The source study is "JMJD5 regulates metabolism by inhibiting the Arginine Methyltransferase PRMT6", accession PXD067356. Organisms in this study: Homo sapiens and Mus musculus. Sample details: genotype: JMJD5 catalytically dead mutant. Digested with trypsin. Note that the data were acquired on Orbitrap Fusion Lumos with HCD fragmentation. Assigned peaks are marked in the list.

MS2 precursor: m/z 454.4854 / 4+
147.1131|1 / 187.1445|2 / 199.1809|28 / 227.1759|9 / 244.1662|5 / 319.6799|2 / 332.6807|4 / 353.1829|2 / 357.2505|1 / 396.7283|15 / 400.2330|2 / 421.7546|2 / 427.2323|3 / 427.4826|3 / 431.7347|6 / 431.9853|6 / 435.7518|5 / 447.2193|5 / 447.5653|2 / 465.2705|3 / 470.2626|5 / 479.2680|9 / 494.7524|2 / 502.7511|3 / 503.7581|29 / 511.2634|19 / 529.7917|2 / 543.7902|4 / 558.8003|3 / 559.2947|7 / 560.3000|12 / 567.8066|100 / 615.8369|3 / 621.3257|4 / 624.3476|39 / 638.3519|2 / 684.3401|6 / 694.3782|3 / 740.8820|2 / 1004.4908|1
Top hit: not identified